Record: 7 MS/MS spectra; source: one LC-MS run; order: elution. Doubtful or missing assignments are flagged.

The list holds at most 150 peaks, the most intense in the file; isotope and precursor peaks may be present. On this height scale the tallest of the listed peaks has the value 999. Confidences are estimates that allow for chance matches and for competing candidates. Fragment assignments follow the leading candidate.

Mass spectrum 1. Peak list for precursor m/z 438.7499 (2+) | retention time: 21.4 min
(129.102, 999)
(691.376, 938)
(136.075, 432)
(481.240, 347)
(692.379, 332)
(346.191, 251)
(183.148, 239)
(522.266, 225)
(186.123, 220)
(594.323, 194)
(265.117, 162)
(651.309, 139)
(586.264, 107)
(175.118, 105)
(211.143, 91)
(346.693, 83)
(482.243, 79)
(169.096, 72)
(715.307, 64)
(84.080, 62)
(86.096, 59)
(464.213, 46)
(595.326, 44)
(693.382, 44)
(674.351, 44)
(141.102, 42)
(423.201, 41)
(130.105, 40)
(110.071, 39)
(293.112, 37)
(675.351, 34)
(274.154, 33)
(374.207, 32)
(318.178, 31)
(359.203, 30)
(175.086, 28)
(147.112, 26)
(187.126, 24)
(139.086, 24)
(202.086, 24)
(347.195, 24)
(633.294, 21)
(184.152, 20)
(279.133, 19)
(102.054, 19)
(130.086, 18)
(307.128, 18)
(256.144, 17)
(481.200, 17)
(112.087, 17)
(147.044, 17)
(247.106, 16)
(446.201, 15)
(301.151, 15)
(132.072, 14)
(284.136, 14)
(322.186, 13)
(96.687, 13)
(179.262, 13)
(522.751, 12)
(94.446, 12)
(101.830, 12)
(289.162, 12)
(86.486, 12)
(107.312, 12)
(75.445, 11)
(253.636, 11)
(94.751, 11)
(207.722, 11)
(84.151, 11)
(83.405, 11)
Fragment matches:
| m/z | ion |
|---|---|
| 691.376 | y5 |
| 136.075 | imm(Y) |
| 481.240 | y3 |
| 692.379 | y5 isotope |
| 346.191 | y5^2+ |
| 183.148 | internal PI-CO |
| 186.123 | b2 |
| 594.323 | y4 |
| 175.118 | y1 |
| 211.143 | internal PI |
| 346.693 | y5^2+ isotope |
| 482.243 | y3 isotope |
| 169.096 | b2-NH3 |
| 84.080 | imm(K-NH3) |
| 86.096 | imm(L/I) |
| 464.213 | y3-NH3 |
| 595.326 | y4 isotope |
| 693.382 | y5 2nd isotope |
| 674.351 | y5-NH3 |
| 675.351 | y5-NH3 isotope |
| 374.207 | internal PIY |
| 318.178 | y2 |
| 187.126 | b2 isotope |
| 347.195 | y5^2+ 2nd isotope |
| 184.152 | internal PI-CO isotope |
| 279.133 | internal YE[Methyl]-CO |
| 307.128 | internal YE[Methyl] |
| 112.087 | imm(R-NH3) |
| 301.151 | y2-NH3 |
Likeliest peptide: GKPIYE[Methyl]R (good, 90%)
Modified residues: methylation on E6

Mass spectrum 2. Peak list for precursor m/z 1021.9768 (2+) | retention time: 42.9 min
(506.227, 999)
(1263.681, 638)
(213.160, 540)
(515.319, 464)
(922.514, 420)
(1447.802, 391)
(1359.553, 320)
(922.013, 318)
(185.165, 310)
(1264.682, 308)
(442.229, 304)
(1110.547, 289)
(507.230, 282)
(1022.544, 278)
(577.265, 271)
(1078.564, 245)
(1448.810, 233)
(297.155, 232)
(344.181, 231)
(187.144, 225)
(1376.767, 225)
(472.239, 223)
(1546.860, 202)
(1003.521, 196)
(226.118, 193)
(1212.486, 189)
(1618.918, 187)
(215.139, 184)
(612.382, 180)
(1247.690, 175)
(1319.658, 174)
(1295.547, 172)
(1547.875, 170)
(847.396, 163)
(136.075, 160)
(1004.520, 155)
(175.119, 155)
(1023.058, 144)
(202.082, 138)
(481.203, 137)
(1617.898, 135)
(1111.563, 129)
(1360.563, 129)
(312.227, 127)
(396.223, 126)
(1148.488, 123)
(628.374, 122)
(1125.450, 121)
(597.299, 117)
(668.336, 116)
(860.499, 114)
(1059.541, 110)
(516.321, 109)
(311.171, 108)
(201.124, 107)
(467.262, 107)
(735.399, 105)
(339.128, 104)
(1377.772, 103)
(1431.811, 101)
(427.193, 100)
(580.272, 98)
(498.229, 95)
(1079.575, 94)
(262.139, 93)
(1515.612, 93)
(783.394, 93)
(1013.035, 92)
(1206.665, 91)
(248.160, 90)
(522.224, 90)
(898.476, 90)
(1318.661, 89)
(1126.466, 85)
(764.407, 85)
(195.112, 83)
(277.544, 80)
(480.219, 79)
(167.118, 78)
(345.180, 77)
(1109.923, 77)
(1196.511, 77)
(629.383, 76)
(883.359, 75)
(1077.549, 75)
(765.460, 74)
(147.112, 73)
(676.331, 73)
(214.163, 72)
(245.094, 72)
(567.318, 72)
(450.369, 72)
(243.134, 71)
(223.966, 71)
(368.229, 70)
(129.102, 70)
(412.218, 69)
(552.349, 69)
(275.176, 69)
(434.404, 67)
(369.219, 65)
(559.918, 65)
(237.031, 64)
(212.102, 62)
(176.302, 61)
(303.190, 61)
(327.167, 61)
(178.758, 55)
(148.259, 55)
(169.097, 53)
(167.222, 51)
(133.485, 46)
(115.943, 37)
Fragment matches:
| m/z | ion |
|---|---|
| 506.227 | y4 |
| 213.160 | b2 |
| 1359.553 | y12 |
| 185.165 | a2 |
| 442.229 | y4-CH4SO |
| 507.230 | y4 isotope |
| 577.265 | y5 |
| 1212.486 | y11 |
| 1295.547 | y12-CH4SO |
| 847.396 | y8 |
| 1360.563 | y12 isotope |
| 312.227 | b3 |
| 1148.488 | y11-CH4SO |
| 1125.450 | y10 |
| 262.139 | y2 |
| 783.394 | y8-CH4SO |
| 147.112 | y1 |
| 676.331 | y6 |
| 214.163 | b2 isotope |
| 567.318 | b6-H2O |
| 129.102 | y1-H2O |
Likeliest peptide: IVVTDGVFSM[Dioxidation]DGNVAPM[Oxidation]DK (good, 85%)
Modified residues: dioxidation on M10 and oxidation on M17; Source protein: 2-amino-3-ketobutyrate coenzyme A ligase (kbl, A0A2G9II59)

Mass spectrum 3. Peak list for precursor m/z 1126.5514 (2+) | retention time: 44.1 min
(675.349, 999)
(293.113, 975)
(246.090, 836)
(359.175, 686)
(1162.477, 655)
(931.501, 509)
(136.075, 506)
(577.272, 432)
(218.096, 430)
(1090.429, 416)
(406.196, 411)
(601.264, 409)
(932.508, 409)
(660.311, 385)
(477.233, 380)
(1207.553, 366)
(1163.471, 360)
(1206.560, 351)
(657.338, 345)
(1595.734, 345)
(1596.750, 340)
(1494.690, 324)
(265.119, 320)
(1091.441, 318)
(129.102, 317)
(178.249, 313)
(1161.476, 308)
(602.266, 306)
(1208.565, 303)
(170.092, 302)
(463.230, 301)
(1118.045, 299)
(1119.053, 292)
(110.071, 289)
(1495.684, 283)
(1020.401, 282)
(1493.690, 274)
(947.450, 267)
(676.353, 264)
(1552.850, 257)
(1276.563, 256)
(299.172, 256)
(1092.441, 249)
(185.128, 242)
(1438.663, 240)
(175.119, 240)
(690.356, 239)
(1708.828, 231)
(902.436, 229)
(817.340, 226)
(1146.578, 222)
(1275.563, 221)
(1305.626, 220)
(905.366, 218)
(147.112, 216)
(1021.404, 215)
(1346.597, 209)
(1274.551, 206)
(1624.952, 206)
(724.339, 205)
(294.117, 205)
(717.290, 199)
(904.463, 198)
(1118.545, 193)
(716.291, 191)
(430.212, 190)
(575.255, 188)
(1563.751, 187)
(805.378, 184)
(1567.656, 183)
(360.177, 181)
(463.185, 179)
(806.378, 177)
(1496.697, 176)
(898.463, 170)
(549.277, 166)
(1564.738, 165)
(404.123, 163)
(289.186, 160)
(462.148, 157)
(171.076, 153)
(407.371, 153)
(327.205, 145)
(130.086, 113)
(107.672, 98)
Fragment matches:
| m/z | ion |
|---|---|
| 675.349 | y6 |
| 246.090 | b2 |
| 359.175 | b3 |
| 931.501 | y9 |
| 218.096 | a2 |
| 932.508 | y9 isotope |
| 1207.553 | y11 isotope |
| 1206.560 | y11 |
| 657.338 | b6 |
| 1494.690 | y14 isotope |
| 129.102 | y1-H2O |
| 1208.565 | y11 2nd isotope |
| 1495.684 | y14 2nd isotope |
| 1493.690 | y14 |
| 676.353 | y6 isotope |
| 299.172 | internal IAN |
| 902.436 | y17-H2O^2+ |
| 1305.626 | y12 |
| 147.112 | y1 |
| 430.212 | b4 |
| 360.177 | b3 isotope |
| 1496.697 | y14 3rd isotope |
| 404.123 | internal C[Carbamidomethyl]DGA |
| 130.086 | y1-NH3 |
Likeliest peptide: NMIANLTGMVC[Carbamidomethyl]DGAKPSC[Carbamidomethyl]ALK as its M+1 isotope (fair, 80%); NMIAN[Deamidated]LTGMVC[Carbamidomethyl]DGAKPSC[Carbamidomethyl]ALK (speculative, 10%)
Either deamidation, or the instrument picked a heavier isotope.

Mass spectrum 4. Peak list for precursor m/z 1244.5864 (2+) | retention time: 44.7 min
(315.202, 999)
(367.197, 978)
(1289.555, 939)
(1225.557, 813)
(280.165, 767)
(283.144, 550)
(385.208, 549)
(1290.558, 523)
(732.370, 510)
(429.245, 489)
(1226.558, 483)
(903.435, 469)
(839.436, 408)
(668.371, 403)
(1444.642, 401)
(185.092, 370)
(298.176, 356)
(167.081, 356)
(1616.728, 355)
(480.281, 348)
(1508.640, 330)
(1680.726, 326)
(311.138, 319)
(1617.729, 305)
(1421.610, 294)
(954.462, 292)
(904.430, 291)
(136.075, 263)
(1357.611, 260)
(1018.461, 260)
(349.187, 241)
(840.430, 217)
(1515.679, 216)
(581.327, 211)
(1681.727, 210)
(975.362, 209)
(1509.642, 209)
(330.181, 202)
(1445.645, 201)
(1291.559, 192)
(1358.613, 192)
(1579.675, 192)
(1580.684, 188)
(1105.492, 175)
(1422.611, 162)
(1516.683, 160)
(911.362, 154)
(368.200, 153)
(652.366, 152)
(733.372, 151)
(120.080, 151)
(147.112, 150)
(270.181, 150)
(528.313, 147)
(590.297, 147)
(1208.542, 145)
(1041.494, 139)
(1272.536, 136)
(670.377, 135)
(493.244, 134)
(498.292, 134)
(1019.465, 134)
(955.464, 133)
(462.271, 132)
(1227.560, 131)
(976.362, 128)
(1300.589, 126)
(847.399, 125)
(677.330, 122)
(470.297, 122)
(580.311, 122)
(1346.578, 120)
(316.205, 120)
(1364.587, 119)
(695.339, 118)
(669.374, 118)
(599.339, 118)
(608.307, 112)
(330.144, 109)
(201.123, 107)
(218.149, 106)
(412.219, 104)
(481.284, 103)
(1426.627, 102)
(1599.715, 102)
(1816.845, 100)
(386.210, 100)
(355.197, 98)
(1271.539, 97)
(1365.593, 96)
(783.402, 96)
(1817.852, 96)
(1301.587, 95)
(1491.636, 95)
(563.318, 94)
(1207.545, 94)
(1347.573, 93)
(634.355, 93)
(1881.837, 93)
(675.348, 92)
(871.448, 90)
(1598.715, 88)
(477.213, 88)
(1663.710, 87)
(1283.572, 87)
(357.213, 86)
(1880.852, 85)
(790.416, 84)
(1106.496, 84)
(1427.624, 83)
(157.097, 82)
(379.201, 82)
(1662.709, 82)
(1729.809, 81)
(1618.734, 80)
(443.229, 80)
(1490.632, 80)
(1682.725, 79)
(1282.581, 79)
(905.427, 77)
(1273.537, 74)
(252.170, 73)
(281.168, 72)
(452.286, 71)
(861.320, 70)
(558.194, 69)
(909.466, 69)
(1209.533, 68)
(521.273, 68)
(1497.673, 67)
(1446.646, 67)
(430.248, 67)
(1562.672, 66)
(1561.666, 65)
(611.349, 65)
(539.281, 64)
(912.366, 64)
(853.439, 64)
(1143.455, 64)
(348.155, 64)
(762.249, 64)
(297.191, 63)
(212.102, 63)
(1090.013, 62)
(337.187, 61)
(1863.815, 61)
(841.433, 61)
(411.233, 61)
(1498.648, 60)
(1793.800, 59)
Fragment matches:
| m/z | ion |
|---|---|
| 315.202 | y3 |
| 283.144 | a2 |
| 385.208 | internal PSLS |
| 429.245 | y4 |
| 298.176 | y3-NH3 |
| 311.138 | b2 |
| 136.075 | imm(Y) |
| 120.080 | imm(F) |
| 147.112 | y1 |
| 528.313 | y5 |
| 590.297 | b5-H2O |
| 498.292 | internal PSLSI |
| 677.330 | b6-H2O |
| 580.311 | a5 |
| 316.205 | y3 isotope |
| 695.339 | b6 |
| 599.339 | internal PSLSIT |
| 608.307 | b5 |
| 330.144 | internal YPS-H2O |
| 201.123 | y2-NH3 |
| 218.149 | y2 |
| 412.219 | y4-NH3 |
| 386.210 | internal PSLS isotope |
| 477.213 | b4-H2O |
| 790.416 | b7-H2O |
| 909.466 | b8 |
| 430.248 | y4 isotope |
| 348.155 | internal YPS |
| 297.191 | y3-H2O |
| 411.233 | y4-H2O |
Likeliest peptide: FYPSLSITASSGWSN[Deamidated]GNGMVNPAK as its M+2 isotope (tentative, 55%); FYPSLSITASSGWSNGN[Deamidated]GMVNPAK as its M+2 isotope (speculative, 35%)
Source protein: Multidrug transporter (CTI18_05525, A0A2G8IBL4)

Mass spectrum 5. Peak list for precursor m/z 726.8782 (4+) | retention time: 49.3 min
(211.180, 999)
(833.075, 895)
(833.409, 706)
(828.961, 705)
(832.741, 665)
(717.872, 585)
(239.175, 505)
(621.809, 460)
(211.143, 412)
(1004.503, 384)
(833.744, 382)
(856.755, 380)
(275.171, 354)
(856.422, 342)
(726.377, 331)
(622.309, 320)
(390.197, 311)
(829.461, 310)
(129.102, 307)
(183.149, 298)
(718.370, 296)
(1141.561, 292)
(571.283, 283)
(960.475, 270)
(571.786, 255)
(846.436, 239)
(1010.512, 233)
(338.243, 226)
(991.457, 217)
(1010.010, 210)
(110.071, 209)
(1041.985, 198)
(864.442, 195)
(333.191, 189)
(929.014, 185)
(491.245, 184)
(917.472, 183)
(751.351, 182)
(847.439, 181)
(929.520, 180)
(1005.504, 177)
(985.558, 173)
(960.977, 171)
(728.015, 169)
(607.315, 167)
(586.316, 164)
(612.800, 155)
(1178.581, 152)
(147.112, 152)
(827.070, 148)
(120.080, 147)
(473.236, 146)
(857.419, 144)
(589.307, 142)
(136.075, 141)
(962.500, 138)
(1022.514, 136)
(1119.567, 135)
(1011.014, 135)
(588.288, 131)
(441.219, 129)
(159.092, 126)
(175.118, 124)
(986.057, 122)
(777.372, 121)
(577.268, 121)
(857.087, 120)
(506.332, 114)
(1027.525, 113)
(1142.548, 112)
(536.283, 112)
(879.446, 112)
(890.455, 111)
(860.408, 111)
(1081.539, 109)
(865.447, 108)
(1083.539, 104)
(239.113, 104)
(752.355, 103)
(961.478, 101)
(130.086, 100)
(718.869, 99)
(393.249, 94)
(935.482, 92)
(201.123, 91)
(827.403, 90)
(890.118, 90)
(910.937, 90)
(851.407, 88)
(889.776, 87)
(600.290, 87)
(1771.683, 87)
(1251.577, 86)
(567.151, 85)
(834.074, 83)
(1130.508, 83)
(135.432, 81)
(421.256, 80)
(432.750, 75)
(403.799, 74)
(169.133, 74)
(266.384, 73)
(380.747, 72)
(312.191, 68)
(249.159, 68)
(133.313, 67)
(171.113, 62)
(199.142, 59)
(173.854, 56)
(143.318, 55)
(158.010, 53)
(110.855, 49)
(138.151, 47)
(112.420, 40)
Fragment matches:
| m/z | ion |
|---|---|
| 211.180 | a2 |
| 833.075 | y21^3+ isotope |
| 833.409 | y21^3+ 2nd isotope |
| 832.741 | y21^3+ |
| 239.175 | b2 |
| 833.744 | y21^3+ 3rd isotope |
| 856.755 | y22^3+ isotope |
| 856.422 | y22^3+ |
| 960.475 | y15^2+ |
| 1010.512 | y16^2+ isotope |
| 338.243 | b3 |
| 1010.010 | y16^2+ |
| 110.071 | imm(H) |
| 751.351 | y5 |
| 960.977 | y15^2+ isotope |
| 120.080 | imm(F) |
| 857.419 | y22^3+ 3rd isotope |
| 136.075 | imm(Y) |
| 1011.014 | y16^2+ 2nd isotope |
| 588.288 | y4 |
| 441.219 | y3 |
| 175.118 | y1 |
| 577.268 | internal PADGHV |
| 857.087 | y22^3+ 2nd isotope |
| 506.332 | b5 |
| 879.446 | y6 |
| 752.355 | y5 isotope |
| 961.478 | y15^2+ 2nd isotope |
| 910.937 | y14^2+ |
| 1251.577 | y9 |
Likeliest peptide: [Delta:H(2)C(2)]-IVVAPADGHVVVIEEVEENKYFHER (fair, 80%)

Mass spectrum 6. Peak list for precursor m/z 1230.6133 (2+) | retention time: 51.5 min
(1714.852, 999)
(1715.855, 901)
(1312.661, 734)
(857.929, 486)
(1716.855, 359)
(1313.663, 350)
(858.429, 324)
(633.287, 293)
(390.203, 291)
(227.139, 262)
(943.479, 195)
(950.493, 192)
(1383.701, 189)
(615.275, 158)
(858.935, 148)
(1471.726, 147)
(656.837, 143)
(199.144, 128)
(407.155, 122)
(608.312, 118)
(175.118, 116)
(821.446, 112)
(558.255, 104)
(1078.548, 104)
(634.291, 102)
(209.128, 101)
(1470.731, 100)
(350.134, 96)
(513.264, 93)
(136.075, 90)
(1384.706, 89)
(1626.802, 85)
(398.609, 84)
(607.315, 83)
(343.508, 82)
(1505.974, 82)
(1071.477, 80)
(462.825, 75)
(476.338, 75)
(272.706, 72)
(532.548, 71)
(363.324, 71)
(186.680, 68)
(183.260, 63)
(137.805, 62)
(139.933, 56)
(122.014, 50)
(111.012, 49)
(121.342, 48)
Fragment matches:
| m/z | ion |
|---|---|
| 1714.852 | y15 |
| 1715.855 | y15 isotope |
| 1312.661 | y11 |
| 857.929 | y15^2+ |
| 1716.855 | y15 2nd isotope |
| 1313.663 | y11 isotope |
| 858.429 | y15^2+ isotope |
| 633.287 | b6 |
| 390.203 | b3 |
| 227.139 | b2 |
| 950.493 | y8 |
| 1383.701 | y12 |
| 615.275 | b6-H2O |
| 858.935 | y15^2+ 2nd isotope |
| 1471.726 | y13 isotope |
| 656.837 | y11^2+ |
| 199.144 | a2 |
| 407.155 | internal YADG |
| 175.118 | y1 |
| 821.446 | y7 |
| 558.255 | b5-H2O |
| 1078.548 | y9 |
| 634.291 | b6 isotope |
| 209.128 | b2-H2O |
| 1470.731 | y13 |
| 350.134 | internal YAD |
| 136.075 | imm(Y) |
| 1384.706 | y12 isotope |
| 607.315 | y5 |
Likeliest peptide: [Acetyl]-LAYADGLPFSAPHQELTSTPFR (good, 85%)
Modified residues: acetylation on the N-terminus

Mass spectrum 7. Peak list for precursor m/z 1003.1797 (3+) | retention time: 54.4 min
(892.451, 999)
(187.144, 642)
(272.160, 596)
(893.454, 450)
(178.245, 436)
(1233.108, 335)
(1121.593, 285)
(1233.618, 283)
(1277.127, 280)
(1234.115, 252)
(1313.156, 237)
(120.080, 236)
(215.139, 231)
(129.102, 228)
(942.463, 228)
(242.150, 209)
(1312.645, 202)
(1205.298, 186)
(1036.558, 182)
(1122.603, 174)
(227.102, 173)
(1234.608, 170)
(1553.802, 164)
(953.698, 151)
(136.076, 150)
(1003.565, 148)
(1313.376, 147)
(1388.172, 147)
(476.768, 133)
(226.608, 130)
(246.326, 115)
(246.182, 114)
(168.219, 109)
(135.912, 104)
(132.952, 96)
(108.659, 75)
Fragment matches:
| m/z | ion |
|---|---|
| 892.451 | y7 |
| 187.144 | a2 |
| 272.160 | b3 |
| 893.454 | y7 isotope |
| 1233.108 | y21^2+ |
| 1121.593 | y9 |
| 1233.618 | y21^2+ isotope |
| 1234.115 | y21^2+ 2nd isotope |
| 120.080 | imm(F) |
| 215.139 | b2 |
| 942.463 | y16^2+ |
| 242.150 | internal GLA |
| 1122.603 | y9 isotope |
| 227.102 | internal PE |
| 1234.608 | y21^2+ 3rd isotope |
| 1553.802 | y13 |
| 136.076 | imm(Y) |
Likeliest peptide: TIGLASPEEILENSFGEVTKPETINYR (good, 90%)
Modified residues: none; Source protein: DNA-directed RNA polymerase subunit beta' (rpoC, A0A2G9IHY2)

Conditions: The sample originates from Prevotella intermedia ATCC 25611 = DSM 20706. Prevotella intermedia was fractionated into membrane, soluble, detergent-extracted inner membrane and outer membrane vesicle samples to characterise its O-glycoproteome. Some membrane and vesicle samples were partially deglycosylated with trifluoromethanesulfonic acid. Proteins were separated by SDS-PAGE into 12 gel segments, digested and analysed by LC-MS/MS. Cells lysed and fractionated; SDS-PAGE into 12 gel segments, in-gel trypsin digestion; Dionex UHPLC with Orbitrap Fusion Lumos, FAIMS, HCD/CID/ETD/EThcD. Protease used: trypsin. The peptides were measured on Orbitrap Fusion Lumos.